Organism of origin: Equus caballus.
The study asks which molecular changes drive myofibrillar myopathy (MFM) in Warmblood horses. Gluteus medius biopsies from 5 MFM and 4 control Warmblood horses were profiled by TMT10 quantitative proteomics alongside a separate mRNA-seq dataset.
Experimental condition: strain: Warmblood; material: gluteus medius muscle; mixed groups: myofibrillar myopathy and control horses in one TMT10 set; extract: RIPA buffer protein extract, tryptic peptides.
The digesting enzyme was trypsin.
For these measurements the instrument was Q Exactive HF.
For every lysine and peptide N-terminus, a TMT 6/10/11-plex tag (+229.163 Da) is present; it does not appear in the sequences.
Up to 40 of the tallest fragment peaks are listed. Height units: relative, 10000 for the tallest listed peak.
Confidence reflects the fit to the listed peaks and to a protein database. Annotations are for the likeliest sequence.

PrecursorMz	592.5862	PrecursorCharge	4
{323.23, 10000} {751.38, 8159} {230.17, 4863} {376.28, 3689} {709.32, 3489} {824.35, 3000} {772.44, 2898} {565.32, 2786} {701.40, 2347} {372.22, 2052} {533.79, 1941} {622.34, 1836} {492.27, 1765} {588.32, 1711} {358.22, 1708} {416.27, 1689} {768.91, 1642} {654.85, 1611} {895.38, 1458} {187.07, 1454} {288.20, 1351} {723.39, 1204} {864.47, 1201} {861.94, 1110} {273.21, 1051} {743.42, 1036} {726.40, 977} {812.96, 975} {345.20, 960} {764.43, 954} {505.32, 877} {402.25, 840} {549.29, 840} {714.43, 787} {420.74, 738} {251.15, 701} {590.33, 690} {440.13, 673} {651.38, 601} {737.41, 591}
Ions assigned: [(323.23, "y3^2"), (230.17, "tag ion"), (376.28, "y1"), (372.22, "b4^2"), (533.79, "b7^2"), (416.27, "y5^2"), (768.91, "b11^2"), (654.85, "b9^2"), (187.07, "int(DA)"), (861.94, "b13^2"), (743.42, "b4"), (726.40, "b4-17"), (812.96, "y12^2"), (345.20, "b1"), (764.43, "y11^2"), (420.74, "b5^2"), (251.15, "b2^2"), (590.33, "b8^2"), (651.38, "y9^2")]
Match: DRLEPPEIELDADLRK (99%)
Monoisotopic mass: 2366.3211 Da
Precursor error: -2.3 ppm
Intensity explained: 48%
Cleavages seen: 10 of 15
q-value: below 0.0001
Species: Equus caballus
Stretches of unproven order: L3-E4, P6-E7, L10-D11, A12-D13, L14-R15